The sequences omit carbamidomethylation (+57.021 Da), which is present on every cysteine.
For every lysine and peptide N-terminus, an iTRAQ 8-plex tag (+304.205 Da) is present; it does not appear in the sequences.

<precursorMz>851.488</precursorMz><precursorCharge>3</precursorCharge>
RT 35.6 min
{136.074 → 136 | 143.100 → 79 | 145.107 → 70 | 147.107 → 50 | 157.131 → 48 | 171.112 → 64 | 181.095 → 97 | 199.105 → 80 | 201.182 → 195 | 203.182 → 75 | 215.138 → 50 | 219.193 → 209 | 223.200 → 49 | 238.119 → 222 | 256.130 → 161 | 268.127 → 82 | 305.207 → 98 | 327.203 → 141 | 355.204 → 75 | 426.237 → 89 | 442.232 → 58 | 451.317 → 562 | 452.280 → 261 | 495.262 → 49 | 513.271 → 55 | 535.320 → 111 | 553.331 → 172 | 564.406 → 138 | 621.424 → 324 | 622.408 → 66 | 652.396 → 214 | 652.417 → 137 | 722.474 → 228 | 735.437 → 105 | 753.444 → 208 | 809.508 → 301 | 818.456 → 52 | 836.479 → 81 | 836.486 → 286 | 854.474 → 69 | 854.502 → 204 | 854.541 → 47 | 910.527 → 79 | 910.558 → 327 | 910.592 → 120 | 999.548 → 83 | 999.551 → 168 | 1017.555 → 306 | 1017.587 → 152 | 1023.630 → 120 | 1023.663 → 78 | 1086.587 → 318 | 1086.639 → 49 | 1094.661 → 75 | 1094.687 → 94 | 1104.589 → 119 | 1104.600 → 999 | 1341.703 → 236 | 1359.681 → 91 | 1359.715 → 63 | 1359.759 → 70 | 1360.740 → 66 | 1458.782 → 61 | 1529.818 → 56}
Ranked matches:
1) FTVTTYSPTGVAITSTGIK, near certain
Modified residues: only the fixed ones
Formula: C102[13C]14H190N26[15N]2O35
Cleavages seen: 16 of 18
Stretches of unproven order: P8-G10
Fragment ions: 451.317 (y1) | 910.558 (y6) | 621.424 (y3) | 1086.587 (b7-H2O) | 1017.555 (b6) | 809.508 (y5) | 452.280 (b1) | 1341.703 (b10-H2O) | 722.474 (y4) | 238.119 (PTG-H2O internal) | 652.396 (b3) | 753.444 (b4) | 854.502 (b5) | 553.331 (b2) | 256.130 (PTG internal) | 564.406 (y2) | 136.074 (imm(Y)) | 1023.630 (y7) | 1104.589 (b7) | 535.320 (b2-H2O) | 735.437 (b4-H2O) | 426.237 (PTGVA internal) | 999.548 (b6-H2O) | 836.479 (b5-H2O) | 1094.661 (y8) | 171.112 (VA internal) | 1359.715 (b10) | 1458.782 (b11) | 1529.818 (b12) | 215.138 (IT internal)

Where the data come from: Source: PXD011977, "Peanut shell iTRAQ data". This one is from Arachis hypogaea. Sample conditions: run type: fraction series; material: shell; extract: high-pH reversed-phase peptide fraction; itraq channels: mixed treatment conditions. Digestion protease: trypsin. The spectra were recorded on TripleTOF 5600.